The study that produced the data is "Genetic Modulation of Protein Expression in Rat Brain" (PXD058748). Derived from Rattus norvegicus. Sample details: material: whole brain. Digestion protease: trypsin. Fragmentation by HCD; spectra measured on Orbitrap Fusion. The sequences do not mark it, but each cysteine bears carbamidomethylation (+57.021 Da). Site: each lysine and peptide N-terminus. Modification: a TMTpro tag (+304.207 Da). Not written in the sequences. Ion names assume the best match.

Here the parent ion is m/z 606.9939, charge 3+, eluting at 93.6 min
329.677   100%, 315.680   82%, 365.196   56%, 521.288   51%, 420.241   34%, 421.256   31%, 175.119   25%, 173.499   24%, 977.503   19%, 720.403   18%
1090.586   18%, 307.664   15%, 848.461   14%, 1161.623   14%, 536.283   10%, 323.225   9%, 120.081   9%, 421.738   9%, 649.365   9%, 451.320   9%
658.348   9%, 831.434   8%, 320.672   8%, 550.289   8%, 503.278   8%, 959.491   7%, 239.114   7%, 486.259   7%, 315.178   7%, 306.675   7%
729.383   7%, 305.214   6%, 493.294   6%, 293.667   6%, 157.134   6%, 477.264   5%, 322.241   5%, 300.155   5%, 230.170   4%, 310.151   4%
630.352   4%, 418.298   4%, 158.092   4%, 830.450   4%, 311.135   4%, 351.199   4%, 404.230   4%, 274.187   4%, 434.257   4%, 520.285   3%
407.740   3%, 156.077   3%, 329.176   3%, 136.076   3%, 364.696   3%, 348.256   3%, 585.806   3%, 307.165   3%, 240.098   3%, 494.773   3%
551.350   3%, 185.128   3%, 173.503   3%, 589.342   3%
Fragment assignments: [(175.119, "y1"), (274.187, "y2"), (421.256, "y3"), (536.283, "y4"), (649.365, "y5"), (720.403, "y6"), (848.461, "y7"), (977.503, "y8"), (1090.586, "y9"), (1161.623, "y10"), (420.241, "b1"), (521.288, "b2"), (658.348, "b3"), (329.677, "b3 2+"), (729.383, "b4"), (365.196, "b4 2+"), (421.738, "b5 2+"), (486.259, "b6 2+"), (550.289, "b7 2+"), (585.806, "b8 2+"), (158.092, "y1-NH3"), (404.230, "y3-NH3"), (830.450, "y7-H2O"), (831.434, "y7-NH3"), (959.491, "y8-H2O"), (503.278, "b2-H2O"), (320.672, "b3-H2O 2+"), (493.294, "a2"), (630.352, "a3"), (157.134, "int AL-CO"), (185.128, "int AL"), (239.114, "int TH"), (300.155, "int ALD"), (310.151, "int THA"), (120.081, "immonium F"), (305.214, "intact tag")]
Suggested sequence: DTHALEQALDFVR (0.99)
Calculated mass: 1817.9597 Da | Share of listed intensity explained: 70% | Species: Rattus norvegicus | Order not fixed by the main ion series: none